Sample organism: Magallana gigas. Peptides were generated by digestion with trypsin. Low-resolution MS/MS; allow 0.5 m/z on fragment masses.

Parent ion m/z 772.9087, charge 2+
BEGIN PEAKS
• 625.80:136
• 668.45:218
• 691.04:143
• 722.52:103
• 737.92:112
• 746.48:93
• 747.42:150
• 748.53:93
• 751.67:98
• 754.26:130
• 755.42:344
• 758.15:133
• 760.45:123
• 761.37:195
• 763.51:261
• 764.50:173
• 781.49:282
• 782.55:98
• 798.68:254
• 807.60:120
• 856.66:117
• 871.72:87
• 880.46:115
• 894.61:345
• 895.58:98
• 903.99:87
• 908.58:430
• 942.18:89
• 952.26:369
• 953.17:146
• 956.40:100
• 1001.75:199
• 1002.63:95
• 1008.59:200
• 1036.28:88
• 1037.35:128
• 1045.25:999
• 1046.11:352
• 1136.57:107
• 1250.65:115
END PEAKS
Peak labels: y6 = 668.45, y7 = 781.49, y8 = 894.61, y9 = 1008.59, y10 = 1136.57, y11 = 1250.65, y7-18 = 763.51, b6-18 = 746.48, b6-17 = 747.42, b6-17 iso1 = 748.53, y7 iso1 = 782.55, y8 iso1 = 895.58
Likeliest peptide: FFNQNILSYVTAK, probability 99%
Modifications: none | Molecular formula: C73H109N17O20 | Theoretical neutral mass: 1543.8035 Da | Cleavages seen: 6 of 12 | Precursor neutral mass: 1543.803 Da